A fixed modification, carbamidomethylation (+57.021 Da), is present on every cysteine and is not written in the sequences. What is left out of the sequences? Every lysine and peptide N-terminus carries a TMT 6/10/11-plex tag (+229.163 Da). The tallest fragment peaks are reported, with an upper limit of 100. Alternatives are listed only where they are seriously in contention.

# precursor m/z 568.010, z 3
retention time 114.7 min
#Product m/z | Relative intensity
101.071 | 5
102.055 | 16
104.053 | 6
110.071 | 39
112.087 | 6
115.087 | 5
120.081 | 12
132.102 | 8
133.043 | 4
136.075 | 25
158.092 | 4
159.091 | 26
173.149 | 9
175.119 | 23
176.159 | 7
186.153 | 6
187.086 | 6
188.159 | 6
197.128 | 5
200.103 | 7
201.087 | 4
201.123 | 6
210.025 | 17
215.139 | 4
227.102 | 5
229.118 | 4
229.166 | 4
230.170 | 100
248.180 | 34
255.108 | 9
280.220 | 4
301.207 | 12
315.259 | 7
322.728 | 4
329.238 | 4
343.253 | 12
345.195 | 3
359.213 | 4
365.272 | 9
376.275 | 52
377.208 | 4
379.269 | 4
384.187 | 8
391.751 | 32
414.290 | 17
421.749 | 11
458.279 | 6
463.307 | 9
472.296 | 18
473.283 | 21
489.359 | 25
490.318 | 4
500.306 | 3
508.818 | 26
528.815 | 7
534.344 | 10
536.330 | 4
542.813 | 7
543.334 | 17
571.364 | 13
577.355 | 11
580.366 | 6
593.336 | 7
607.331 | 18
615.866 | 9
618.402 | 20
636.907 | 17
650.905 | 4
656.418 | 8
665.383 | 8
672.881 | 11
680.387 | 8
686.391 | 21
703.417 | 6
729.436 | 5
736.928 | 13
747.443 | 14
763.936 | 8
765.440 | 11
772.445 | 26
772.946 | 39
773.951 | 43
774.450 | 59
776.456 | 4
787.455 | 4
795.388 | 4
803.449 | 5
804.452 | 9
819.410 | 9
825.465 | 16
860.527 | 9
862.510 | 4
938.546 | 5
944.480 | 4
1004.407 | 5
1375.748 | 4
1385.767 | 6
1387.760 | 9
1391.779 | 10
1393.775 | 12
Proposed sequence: LEVDRLEELK
Match confidence: 99%
Other possibilities: none
Formula: C70[13C]8H134N16[15N]2O23
Monoisotopic mass: 1701.0078 Da
From protein: Protein regulator of cytokinesis 1 (Prc1, Q99K43)
Protein's organism: Mus musculus
Measured neutral mass: 1701.008 Da
Fragment assignments:
m/z 376.275: y1
m/z 489.359: y2
m/z 618.402: y3
m/z 747.443: y4
m/z 860.527: y5
m/z 508.818: y6^2
m/z 615.866: y8^2
m/z 680.387: y9^2
m/z 343.253: b1
m/z 472.296: b2
m/z 571.364: b3
m/z 686.391: b4
m/z 421.749: b5^2
m/z 542.813: b7^2
m/z 607.331: b8^2
m/z 729.436: y4-18
m/z 500.306: y6-17^2
m/z 825.465: b5-17
m/z 938.546: b6-17
m/z 315.259: a1
m/z 102.055: immonium E
m/z 112.087: immonium R-17
m/z 230.170: tag ion

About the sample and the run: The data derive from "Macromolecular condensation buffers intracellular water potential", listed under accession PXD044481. Material from Mus musculus was analysed. Experimental condition: material: primary lung fibroblasts; tmt channels: control, hypoosmotic, hyperosmotic, low temperature, high temperature (duplicates) mixed in one run. The protease here was trypsin. Data were collected with HCD fragmentation on Q Exactive.